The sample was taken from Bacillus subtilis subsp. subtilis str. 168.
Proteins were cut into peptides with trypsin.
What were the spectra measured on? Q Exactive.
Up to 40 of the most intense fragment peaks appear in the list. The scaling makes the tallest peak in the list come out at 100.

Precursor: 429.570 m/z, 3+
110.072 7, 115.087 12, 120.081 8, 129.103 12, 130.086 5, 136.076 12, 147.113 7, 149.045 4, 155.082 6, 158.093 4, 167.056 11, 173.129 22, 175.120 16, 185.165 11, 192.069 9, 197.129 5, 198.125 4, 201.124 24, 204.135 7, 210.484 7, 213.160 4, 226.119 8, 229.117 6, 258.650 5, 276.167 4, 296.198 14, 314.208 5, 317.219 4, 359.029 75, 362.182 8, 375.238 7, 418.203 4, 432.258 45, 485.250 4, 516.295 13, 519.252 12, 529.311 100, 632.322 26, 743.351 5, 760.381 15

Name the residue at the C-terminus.
Arginine, i.e. R.

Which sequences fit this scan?
ISIVEDTPGVTR - 99%

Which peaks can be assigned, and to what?
y5 = 529.311; y4 = 432.258; b2 = 201.124; a2 = 173.129; y1 = 175.120; b3-H2O = 296.198; internal-IV-CO = 185.165; y3 = 375.238; internal-PG = 155.082; internal-VE = 229.117; b3 = 314.208; internal-IV = 213.160; y2 = 276.167; y1-NH3 = 158.093

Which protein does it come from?
GTPase Der (der, P50743), residues 28 to 39.